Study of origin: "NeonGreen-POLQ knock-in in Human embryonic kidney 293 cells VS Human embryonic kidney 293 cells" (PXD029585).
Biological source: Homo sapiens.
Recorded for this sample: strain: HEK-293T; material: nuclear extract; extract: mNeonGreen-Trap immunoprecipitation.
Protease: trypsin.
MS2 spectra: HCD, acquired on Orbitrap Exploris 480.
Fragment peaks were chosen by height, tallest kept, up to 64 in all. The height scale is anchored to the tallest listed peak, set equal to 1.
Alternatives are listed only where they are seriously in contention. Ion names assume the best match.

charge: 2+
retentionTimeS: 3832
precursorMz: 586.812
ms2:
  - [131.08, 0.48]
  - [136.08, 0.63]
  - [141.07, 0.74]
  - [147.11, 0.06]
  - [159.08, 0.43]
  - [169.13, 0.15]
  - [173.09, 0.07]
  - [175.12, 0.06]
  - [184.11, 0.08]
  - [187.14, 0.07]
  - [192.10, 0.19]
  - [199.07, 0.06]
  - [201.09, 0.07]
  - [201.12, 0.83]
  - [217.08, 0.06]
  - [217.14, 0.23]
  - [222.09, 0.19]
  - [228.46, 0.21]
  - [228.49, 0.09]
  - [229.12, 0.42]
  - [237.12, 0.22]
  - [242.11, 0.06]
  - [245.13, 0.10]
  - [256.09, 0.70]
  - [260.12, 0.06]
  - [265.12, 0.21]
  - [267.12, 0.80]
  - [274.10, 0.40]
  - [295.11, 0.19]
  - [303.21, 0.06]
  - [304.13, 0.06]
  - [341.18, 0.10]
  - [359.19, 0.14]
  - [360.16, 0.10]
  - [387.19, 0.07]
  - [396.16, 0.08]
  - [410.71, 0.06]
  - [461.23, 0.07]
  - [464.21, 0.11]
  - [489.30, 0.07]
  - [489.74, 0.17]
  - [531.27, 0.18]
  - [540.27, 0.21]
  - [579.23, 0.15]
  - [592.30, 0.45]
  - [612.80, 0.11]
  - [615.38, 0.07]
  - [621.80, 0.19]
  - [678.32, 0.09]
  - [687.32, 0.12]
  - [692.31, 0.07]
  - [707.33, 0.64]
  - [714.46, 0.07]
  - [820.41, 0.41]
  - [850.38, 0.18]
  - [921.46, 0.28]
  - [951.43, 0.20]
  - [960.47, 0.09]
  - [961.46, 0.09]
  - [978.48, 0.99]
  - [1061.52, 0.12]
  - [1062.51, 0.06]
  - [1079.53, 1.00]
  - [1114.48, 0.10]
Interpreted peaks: 175.12 y1 +R, 615.38 y5, 714.46 y6 +V, 201.09 b2 +AE, 173.09 a2
Putative peptide: AEEEVLDVLR [strong, 90%]
Elemental formula: C50H85N13O19
Theoretical neutral mass: 1171.6085 Da
Intensity explained: 2%
Bond coverage: 4 of 9
From protein: BTB/POZ domain-containing protein KCTD18 (KCTD18, Q6PI47)
Likely also present: GTDIMYTGTLDCWRK [z=3] - 147.11 y1, 159.08 b2, 274.10 b3, 303.21 y2, 387.19 b4, 489.30 y3, 592.30 y4, 707.33 y5, 820.41 y6, 921.46 y7, 978.48 y8, 1079.53 y9